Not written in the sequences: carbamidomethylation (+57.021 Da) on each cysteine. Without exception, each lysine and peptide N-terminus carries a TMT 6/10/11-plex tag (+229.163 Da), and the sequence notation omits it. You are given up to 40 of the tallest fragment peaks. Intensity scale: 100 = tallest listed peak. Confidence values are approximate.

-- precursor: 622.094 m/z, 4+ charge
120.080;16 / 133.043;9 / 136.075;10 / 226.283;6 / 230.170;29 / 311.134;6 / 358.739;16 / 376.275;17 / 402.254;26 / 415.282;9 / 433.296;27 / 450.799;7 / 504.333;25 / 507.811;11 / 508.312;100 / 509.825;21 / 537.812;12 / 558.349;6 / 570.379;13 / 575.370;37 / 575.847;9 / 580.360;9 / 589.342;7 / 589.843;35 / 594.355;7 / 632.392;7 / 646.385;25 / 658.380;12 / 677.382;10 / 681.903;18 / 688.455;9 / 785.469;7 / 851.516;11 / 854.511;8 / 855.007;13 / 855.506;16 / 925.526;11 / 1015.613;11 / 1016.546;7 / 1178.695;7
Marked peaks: {"y1+": 376.28, "y2+": 433.30, "y3+": 580.36, "y4+": 677.38, "b3++": 402.25, "b6++": 537.81, "b7++": 594.36, "b9++": 658.38, "F immonium": 120.08, "intact tag": 230.17}
Possible sequences:
  KTDPSSLGATSASFN(-17.03)FGK, 0.40
Observed mass: 2484.347 Da

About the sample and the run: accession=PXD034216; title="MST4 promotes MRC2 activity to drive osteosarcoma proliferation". In terms of species, the sample is from Homo sapiens. Experimental condition: strain: SaOS-2; material: osteosarcoma cells; tmt mix: MST4 overexpression and empty vector control, three replicates each. Digested with trypsin. Note that the data were acquired on Orbitrap Fusion with HCD fragmentation.